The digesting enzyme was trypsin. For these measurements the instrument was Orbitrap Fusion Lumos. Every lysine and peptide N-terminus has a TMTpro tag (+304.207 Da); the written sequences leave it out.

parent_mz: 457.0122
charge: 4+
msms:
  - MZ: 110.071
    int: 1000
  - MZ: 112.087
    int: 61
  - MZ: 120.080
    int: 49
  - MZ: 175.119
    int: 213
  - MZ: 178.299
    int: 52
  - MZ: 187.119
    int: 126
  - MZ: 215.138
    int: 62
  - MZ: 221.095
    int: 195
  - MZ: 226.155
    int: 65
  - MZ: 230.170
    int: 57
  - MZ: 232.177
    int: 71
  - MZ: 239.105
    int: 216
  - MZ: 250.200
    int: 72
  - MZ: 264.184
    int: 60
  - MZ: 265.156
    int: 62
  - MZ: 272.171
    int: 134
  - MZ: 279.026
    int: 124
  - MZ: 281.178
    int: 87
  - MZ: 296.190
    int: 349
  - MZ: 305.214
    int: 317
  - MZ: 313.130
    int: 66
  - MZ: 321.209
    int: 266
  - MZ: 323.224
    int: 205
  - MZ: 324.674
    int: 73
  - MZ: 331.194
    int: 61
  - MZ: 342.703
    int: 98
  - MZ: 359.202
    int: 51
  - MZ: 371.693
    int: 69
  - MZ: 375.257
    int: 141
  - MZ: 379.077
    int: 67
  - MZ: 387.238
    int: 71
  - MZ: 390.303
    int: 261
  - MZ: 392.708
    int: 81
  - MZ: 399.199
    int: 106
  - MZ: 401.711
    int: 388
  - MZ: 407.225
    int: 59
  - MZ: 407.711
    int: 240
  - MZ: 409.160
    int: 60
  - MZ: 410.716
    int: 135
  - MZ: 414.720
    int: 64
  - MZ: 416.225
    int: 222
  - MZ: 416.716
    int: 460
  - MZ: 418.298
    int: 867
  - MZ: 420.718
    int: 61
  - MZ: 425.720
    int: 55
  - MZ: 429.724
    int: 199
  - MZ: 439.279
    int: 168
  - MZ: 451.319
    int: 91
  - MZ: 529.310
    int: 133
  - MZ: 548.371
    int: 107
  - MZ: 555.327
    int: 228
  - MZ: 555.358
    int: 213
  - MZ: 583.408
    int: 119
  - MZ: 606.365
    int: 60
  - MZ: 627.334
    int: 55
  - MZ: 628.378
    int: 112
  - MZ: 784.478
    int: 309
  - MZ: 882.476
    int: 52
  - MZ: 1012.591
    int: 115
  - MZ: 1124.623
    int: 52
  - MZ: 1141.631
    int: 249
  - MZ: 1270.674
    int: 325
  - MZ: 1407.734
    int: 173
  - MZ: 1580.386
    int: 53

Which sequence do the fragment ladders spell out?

Given a precursor m/z of 457.0122 and a charge of 4+, the neutral mass equals 1824.020 Da.

The y series goes from the C-terminus, and its starting value is water plus a proton (19.018):
y1 175.119: +156.101 = R
y3 359.202: +184.083 = a gap consistent with P + S
y4 416.225: +57.023 = G
y5 529.310: +113.085 = L/I
y6 628.378: +99.068 = V
y7 784.478: +156.100 = R
y9 1012.591: +228.113 = a gap consistent with D + L/I, or E + V, or M + P
y10 1141.631: +129.040 = E
y11 1270.674: +129.043 = E
y12 1407.734: +137.060 = H
End of the y ladder to MH+: 417.29 = L/I with the terminal +304.21

b ladder from the N-terminus, baseline proton = 1.007:
b1 418.298: +417.291 = L/I with the terminal +304.21
b2 555.358: +137.060 = H

Result: LHEE[228.113 Da]RVLG[184.083 Da]R, incomplete where a mass is shown. L is written for L/I.

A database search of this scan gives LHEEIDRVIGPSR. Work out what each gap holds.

228.113: ID, 228.111 by calculation
184.083: PS, 184.085 by calculation
The whole peptide comes to 1824.018 Da, against 1824.020 measured.

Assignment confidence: 99%
Fragment assignments:
mz,ion
110.071,imm. H
112.087,imm. R-NH3
175.119,y1
265.156,y5++
305.214,whole tag
342.703,b3++
359.202,y3
390.303,a1
399.199,y4-NH3
407.225,b4++
416.225,y4
418.298,b1
529.310,y5
555.358,b2
628.378,y6
784.478,y7
882.476,y8-NH3
1012.591,y9
1141.631,y10
1270.674,y11
1407.734,y12